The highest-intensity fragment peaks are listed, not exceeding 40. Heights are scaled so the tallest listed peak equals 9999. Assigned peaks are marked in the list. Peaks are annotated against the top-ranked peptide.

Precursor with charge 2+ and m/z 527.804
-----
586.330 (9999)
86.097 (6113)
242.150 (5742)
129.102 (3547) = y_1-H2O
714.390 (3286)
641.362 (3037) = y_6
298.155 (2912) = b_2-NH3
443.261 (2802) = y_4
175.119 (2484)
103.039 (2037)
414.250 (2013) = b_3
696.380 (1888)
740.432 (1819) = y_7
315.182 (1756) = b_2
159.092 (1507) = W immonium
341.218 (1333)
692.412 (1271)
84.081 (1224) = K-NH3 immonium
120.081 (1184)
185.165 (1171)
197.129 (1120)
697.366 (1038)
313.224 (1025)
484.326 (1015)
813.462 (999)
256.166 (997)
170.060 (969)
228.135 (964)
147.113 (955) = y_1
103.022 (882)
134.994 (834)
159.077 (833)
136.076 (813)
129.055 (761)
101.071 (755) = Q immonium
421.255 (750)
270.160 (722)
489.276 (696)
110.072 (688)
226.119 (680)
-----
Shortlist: {"WKVPTPQAK": "probable, 95%"}
Calculated mass: 1053.5971 Da
Explained intensity: 30%
Bonds covered: 4 of 8
Protein: Cysteine--tRNA ligase (YNL247W, P53852)
Protein's organism: Saccharomyces cerevisiae
Neutral mass: 1053.593 Da

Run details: Organisms in this study: Chlamydomonas reinhardtii and Saccharomyces cerevisiae. Sample conditions: material: cell lysate; medium: full medium with 2% glucose; extract: GFP-Trap co-immunoprecipitation, on-bead tryptic digest. The digest was prepared with trypsin. MS used: Q Exactive HF. Peaks come from MaxQuant's processed lists, in which most multiply charged fragments are given as 1+.